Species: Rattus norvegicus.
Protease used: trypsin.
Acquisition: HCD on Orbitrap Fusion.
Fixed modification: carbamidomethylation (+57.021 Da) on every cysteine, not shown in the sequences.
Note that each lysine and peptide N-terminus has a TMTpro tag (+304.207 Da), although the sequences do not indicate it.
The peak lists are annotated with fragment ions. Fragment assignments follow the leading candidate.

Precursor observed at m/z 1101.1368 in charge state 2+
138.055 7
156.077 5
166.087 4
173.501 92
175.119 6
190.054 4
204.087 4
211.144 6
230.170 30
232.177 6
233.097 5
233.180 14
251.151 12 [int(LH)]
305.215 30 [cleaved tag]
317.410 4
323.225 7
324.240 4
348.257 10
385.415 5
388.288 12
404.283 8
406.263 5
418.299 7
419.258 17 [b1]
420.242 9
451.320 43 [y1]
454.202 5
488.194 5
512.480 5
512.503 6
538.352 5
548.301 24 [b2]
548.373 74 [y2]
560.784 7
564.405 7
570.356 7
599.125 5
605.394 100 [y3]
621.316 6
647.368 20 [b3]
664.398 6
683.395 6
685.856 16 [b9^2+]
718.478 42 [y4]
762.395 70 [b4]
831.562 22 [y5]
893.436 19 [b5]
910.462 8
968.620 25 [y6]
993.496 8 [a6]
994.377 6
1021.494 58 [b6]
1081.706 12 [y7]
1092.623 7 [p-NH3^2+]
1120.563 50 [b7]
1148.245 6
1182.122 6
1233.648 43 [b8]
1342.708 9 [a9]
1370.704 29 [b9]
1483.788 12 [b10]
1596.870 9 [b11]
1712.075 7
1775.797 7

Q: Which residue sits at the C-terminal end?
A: Lysine (K).

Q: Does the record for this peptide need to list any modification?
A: No, nothing to report.

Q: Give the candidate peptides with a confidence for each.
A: NEVDMQVLHLLGPK
Conf.: very high, 99%
Could also be: nothing close

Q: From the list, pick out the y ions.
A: y1, y2, y3, y4, y5, y6 and y7.

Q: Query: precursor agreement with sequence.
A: Calc. m/z 1101.1340, error +2.5 ppm.

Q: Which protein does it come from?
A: Glutamine--tRNA ligase (Qars1, Q66H61), residues 167 to 180.